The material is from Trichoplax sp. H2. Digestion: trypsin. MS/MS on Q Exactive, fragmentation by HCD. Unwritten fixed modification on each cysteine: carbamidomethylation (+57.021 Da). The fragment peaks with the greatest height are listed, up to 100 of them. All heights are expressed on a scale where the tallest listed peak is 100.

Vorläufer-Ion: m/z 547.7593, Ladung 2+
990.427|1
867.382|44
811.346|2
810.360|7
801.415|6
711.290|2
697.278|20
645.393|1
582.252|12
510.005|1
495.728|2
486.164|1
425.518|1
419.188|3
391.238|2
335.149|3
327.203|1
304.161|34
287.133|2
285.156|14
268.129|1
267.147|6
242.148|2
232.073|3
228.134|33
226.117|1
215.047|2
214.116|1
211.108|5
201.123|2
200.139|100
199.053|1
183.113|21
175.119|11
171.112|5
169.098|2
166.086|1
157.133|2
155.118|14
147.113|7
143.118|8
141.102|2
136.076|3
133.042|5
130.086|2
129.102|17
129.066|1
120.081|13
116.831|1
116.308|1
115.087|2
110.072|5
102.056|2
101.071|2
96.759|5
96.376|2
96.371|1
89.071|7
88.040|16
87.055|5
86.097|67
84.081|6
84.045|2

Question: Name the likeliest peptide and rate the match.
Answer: NLGIDYDER
Assignment confidence: 0.99
Not ruled out: nothing close

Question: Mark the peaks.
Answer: 84.045 imm(E-18); 86.097 imm(L/I); 87.055 a1; 88.040 imm(D); 102.056 imm(E); 136.076 imm(Y); 143.118 internal LG-28; 171.112 internal LG; 175.119 y1; 200.139 a2; 211.108 b2-17; 228.134 b2; 267.147 b3-18; 268.129 b3-17; 285.156 b3; 287.133 y2-17; 304.161 y2; 419.188 y3; 582.252 y4; 697.278 y5; 810.360 y6; 867.382 y7

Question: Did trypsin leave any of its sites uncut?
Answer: The peptide contains none.

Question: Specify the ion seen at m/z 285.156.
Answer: That's b3 at m/z 285.156, in other words the first 3 residues (NLG), charge 1+.

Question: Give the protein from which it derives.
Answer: Prohibitin (TRIADDRAFT_64271, B3S840, Trichoplax adhaerens), residues 109 to 117.

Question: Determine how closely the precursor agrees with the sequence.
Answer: m/z (calc) = 547.7593; error = 0.0 ppm.